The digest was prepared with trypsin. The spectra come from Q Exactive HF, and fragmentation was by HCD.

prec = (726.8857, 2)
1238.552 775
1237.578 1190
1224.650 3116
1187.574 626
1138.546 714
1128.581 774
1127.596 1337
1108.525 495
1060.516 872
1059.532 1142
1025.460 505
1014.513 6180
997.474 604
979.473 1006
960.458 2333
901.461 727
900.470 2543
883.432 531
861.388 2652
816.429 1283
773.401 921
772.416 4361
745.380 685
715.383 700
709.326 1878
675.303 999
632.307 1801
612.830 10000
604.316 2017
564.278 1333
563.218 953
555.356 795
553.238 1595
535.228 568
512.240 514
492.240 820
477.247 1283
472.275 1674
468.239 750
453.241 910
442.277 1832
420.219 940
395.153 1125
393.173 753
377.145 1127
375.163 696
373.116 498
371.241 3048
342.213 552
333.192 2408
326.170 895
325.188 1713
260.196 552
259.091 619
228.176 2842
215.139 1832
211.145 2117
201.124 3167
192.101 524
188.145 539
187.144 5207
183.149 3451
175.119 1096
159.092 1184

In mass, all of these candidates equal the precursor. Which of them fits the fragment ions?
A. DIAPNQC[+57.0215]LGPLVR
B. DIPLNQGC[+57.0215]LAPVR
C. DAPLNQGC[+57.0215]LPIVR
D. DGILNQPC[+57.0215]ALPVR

The answer is B.

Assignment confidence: 99%
Fragment annotation:
ion	m/z
y1	175.12
y3	371.24
y4	442.28
y5	555.36
y6	715.38
y7	772.42
y8	900.47
y9	1014.51
y10	1127.60
y11	1224.65
y11^2	612.83
b3	326.17
y11-NH3^2	604.32
a2	201.12
int(IP-CO)	183.15
int(IP)	211.15
int(PLN)	325.19